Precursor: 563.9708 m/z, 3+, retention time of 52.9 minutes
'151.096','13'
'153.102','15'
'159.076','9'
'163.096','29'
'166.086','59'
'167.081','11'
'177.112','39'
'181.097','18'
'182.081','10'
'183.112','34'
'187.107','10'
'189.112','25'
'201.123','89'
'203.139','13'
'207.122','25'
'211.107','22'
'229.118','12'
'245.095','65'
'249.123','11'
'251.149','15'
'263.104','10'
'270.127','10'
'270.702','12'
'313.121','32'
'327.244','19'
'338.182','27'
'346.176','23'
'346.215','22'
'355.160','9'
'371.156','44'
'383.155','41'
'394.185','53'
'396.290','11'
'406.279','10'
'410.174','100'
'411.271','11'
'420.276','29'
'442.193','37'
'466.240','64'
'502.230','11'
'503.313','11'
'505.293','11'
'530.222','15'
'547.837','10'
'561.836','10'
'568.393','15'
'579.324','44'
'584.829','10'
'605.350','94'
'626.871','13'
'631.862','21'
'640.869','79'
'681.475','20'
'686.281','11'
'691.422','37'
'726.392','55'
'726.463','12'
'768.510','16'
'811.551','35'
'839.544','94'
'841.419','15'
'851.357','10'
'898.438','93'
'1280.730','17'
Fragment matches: 166.086 y(1); 183.112 b(2)-NH3; 249.123 y(2)-CH4SO; 313.121 y(2); 346.176 y(3)-CH4SO; 355.160 int(ADAP); 371.156 int(PSAD); 410.174 y(3); 411.271 b(8)-H2O++; 420.276 b(8)++; 442.193 int(PSADA); 503.313 b(10)-H2O++; 547.837 b(11)++; 568.393 b(5); 605.350 b(12)++; 631.862 b(13)-H2O++; 640.869 b(13)++; 681.475 b(6); 768.510 b(7); 811.551 a(8); 839.544 b(8); 851.357 y(8); 1280.730 b(13)
Best match: AKRVIISAPSADAPM(ox)F
Estimated confidence: 99%
Modified residues: oxidation on M15
Monoisotopic mass: 1688.8920 Da
Share of listed intensity explained: 44%
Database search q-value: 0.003
From protein: Glyceraldehyde-3-phosphate dehydrogenase (GAPDH, P04406)

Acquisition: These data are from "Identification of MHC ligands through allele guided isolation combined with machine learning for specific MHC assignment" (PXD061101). Biological source: Homo sapiens. Sample conditions: strain: LP-1; material: cell line MHC class I immunopeptides; extract: 20% acetonitrile C18 elution. Sample preparation did not include digestion with a protease. Instrument: Q Exactive (fragmentation by HCD).